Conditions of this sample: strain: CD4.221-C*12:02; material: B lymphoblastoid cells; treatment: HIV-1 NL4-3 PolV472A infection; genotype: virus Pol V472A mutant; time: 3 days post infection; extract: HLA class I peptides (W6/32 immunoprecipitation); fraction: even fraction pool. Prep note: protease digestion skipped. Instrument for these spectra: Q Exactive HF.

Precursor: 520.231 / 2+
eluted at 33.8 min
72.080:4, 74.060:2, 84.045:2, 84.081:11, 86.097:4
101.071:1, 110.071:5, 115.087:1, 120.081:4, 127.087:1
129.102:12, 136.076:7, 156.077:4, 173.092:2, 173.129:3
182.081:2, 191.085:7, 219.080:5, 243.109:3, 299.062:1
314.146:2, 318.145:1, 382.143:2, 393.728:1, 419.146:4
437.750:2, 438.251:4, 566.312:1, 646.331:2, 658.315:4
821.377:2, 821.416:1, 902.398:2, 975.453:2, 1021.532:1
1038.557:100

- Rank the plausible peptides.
  M[+15.9949]AYGSSIASH
How sure: 99%

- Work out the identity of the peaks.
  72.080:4 ?, 74.060:2 ?, 84.045:2 ?, 84.081:11 ?, 86.097:4 immonium L/I
101.071:1 ?, 110.071:5 immonium H, 115.087:1 ?, 120.081:4 ?, 127.087:1 ?
129.102:12 ?, 136.076:7 immonium Y, 156.077:4 y1, 173.092:2 ?, 173.129:3 ?
182.081:2 ?, 191.085:7 a2, 219.080:5 b2, 243.109:3 y2, 299.062:1 ?
314.146:2 y3, 318.145:1 b3-CH4SO, 382.143:2 b3, 393.728:1 ?, 419.146:4 ?
437.750:2 ?, 438.251:4 ?, 566.312:1 ?, 646.331:2 ?, 658.315:4 y7
821.377:2 y8, 821.416:1 ?, 902.398:2 ?, 975.453:2 ?, 1021.532:1 ?
1038.557:100 ?

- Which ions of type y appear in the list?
  y1, y2, y3, y7 and y8.